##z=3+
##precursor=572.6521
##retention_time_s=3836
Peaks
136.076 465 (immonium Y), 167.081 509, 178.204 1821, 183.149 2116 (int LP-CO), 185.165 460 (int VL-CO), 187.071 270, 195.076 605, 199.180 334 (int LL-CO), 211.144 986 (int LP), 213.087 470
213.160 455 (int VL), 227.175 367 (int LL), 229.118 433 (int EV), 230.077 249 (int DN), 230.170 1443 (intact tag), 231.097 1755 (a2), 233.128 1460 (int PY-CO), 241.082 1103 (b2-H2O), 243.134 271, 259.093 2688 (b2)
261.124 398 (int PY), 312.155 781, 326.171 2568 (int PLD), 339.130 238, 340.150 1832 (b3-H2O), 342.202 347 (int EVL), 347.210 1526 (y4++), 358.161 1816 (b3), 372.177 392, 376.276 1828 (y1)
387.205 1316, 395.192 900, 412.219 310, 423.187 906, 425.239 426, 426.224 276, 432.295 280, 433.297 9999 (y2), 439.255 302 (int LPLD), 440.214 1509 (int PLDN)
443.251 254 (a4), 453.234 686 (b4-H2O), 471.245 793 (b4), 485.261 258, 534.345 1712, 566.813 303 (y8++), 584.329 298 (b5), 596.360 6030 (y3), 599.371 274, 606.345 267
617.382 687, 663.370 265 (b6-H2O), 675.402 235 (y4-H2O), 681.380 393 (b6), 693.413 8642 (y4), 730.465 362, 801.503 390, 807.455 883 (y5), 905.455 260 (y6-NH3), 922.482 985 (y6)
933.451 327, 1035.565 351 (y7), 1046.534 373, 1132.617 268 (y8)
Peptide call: EEVLLPLDNPYGK[TMT6plex]
Chance of being right: 99%
Modified residues: a TMT 6/10/11-plex tag on K13 | Molecular formula: C76[13C]4H127N16[15N]O24 | Monoisotopic mass: 1714.9344 Da | Precursor error: +0.0 ppm | Intensity explained: 80% | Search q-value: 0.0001 | Source protein: Uricase (Uox, P25688) | Neutral mass: 1714.934 Da

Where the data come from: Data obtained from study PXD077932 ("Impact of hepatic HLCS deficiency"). Organism of origin: Mus musculus. The sample: run type: fraction series; material: liver; genotype: Hlcs floxed; time: 24 h fasted; tmt mix: eGFP-injected control and iCre-injected Hlcs liver knockout; fraction: 19. Protease for the digest: trypsin. Run on Orbitrap Fusion Lumos, fragmented with HCD.